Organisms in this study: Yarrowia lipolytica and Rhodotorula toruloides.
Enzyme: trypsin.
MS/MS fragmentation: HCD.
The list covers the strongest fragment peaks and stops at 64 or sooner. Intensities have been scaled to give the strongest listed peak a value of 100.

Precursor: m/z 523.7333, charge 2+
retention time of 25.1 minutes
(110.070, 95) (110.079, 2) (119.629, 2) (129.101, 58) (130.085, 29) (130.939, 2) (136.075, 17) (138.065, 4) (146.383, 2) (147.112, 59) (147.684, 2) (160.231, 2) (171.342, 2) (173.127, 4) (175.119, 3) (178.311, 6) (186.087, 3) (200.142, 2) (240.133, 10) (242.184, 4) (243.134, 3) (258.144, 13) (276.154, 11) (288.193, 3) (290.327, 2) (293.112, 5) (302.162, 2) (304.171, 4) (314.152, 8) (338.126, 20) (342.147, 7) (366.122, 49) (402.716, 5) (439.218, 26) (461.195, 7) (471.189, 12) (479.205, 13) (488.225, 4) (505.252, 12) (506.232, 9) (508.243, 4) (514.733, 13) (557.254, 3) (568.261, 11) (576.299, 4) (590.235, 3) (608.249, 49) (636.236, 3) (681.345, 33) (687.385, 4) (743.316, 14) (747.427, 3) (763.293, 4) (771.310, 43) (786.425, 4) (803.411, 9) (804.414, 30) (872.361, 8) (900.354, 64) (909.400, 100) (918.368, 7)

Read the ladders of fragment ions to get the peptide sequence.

With m/z 523.7333 and charge 2+, the precursor has a neutral mass of 1045.452 Da.

y series read C-terminus first; origin at water plus a proton (19.018):
y1 147.112: +128.094 = K
y2 276.154: +129.042 = E
y3 439.218: +163.064 = Y
y4 568.261: +129.043 = E
y5 681.345: +113.084 = L/I
y6 909.400: +228.055 = C(+125.05)
The gap from the last y ion to the whole peptide (MH+) is 137.06, which corresponds to H

The b series goes from the N-terminus, and its starting value is a proton (1.007):
b2 366.122: +365.115 = maybe C(+125.05) + H; order not shown
b3 479.205: +113.083 = L/I
b4 608.249: +129.044 = E
b5 771.310: +163.061 = Y
b6 900.354: +129.044 = E
From the last b ion to the whole peptide (MH+ - H2O): 128.09 = K

The matched sequence, HC[+125.0477]IEYEK, has a theoretical mass of 1045.454 Da. Telling L from I takes more than these masses.

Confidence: very high
Fragment ions: 909.40 = y6, 110.07 = immonium H, 900.35 = b6, 147.11 = y1, 129.10 = y1-18, 608.25 = b4, 366.12 = b2, 771.31 = b5, 681.35 = y5, 130.09 = y1-17, 439.22 = y3, 338.13 = a2, 136.08 = immonium Y, 743.32 = a5, 479.21 = b3, 258.14 = y2-18, 514.73 = p-18^2, 471.19 = internal C[+125.0477]IE, 276.15 = y2, 568.26 = y4, 872.36 = a6, 314.15 = internal C[+125.0477]I-28, 461.20 = b3-18, 342.15 = internal C[+125.0477]I, 293.11 = internal EY, 590.24 = b4-18, 243.13 = internal IE